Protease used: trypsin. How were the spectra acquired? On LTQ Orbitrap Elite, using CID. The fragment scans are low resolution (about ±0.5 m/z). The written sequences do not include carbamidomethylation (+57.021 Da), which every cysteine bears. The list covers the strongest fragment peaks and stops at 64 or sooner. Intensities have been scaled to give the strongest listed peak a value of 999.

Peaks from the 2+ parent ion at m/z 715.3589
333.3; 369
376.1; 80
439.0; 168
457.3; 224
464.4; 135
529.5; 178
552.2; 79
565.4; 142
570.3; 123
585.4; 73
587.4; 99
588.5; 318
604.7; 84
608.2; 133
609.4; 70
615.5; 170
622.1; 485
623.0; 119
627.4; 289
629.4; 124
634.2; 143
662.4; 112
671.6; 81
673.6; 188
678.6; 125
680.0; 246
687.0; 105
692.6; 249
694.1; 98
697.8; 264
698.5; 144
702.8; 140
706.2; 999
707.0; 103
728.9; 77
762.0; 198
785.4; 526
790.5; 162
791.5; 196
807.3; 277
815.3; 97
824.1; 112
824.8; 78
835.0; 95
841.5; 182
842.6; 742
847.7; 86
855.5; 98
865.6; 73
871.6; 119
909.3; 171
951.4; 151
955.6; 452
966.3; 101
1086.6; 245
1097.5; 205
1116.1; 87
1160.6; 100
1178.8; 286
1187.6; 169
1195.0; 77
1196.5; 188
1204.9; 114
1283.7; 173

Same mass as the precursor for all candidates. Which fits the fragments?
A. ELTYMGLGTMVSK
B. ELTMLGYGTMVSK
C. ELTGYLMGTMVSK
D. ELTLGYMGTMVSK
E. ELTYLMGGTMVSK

Best fit: B
A count of matched b and y ions gives 11 for A, 15 for B, 11 for C, 12 for D and 11 for E.

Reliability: confident, 99%
Fragment assignments: 333.3 is y3 | 457.3 is b4-H2O | 464.4 is y4 | 565.4 is y5 | 585.4 is y11-H2O(2+) | 588.5 is b5 | 627.4 is b6-H2O | 706.2 is precursor-H2O(2+) | 785.4 is y7 | 790.5 is b7-H2O | 842.6 is y8 | 865.6 is b8 | 955.6 is y9 | 1086.6 is y10 | 1097.5 is b10 | 1187.6 is y11 | 1196.5 is b11 | 1283.7 is b12